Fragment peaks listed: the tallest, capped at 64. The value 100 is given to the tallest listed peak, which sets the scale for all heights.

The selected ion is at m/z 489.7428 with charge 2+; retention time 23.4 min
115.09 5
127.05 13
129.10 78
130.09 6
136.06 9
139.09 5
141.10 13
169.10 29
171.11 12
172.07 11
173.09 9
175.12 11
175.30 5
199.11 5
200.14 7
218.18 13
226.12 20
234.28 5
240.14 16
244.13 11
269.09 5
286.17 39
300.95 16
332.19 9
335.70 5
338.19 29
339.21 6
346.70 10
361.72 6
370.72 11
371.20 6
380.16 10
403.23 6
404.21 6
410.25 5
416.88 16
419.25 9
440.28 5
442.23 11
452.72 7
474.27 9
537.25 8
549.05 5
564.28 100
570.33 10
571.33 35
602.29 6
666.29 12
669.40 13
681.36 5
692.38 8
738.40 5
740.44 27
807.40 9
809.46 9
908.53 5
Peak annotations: 175.12 = y(1) | 338.19 = y(2) | 564.28 = y(4) | 692.38 = y(5) | 346.70 = y(5)²⁺ | 807.40 = y(6) | 404.21 = y(6)²⁺ | 172.07 = b(2) | 452.72 = y(7)-NH3²⁺ | 269.09 = b(3)-H2O
Match: GNDKPEYR [98%]
Explained intensity: 25%; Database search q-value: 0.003; Precursor neutral mass: 977.471 Da; Peptide ends: one end was not made by the enzyme

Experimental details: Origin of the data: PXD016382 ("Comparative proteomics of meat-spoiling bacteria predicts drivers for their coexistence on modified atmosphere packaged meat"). Conditions of this sample: material: bacterial cells; medium: meat simulation medium; time: exponential growth phase. Protease for the digest: trypsin. MS instrument: Q Exactive HF-X | fragmentation: HCD.